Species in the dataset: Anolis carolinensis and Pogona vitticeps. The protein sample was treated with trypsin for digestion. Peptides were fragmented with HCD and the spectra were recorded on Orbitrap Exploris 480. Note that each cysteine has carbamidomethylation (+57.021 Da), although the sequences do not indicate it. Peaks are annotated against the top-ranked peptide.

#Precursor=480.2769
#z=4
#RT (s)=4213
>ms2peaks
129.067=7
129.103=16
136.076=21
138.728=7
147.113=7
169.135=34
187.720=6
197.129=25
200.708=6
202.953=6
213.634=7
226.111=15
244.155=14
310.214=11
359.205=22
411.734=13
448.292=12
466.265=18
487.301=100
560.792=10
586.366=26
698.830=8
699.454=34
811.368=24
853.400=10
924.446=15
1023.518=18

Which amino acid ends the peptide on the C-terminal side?
The residue is lysine (K).

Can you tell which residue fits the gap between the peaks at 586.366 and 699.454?
The gap is 113.088, which matches leucine or isoleucine (L/I), residue mass 113.084.

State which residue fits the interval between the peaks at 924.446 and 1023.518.
Measured gap 99.072 versus residue mass 99.068: a match to valine (V).

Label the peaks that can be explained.
147.113 (y1 +K) | 487.301 (y4 +PSR) | 244.155 (y4(2+)) | 586.366 (y5 +V) | 699.454 (y6 +L) | 448.292 (y8(2+) +PV) | 129.067 (b2 +AG) | 811.368 (b7) | 924.446 (b8 +I) | 1023.518 (b9 +V) | 560.792 (b10(2+) +P) | 129.103 (y1-H2O) | 169.135 (int(VP-CO)) | 197.129 (int(VP)) | 310.214 (int(IVP)) | 136.076 (imm(Y))

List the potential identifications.
1) AGYFDKEIVPVLVPSRK | secure, 99%

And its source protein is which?
Acetyl-CoA acetyltransferase, cytosolic (ACAT2, A0A6J0UYI5, Pogona vitticeps), residues 195 to 211.

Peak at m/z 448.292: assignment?
For m/z 448.292, the assignment is y8(2+): the last 8 residues (PVLVPSRK), charge 2+.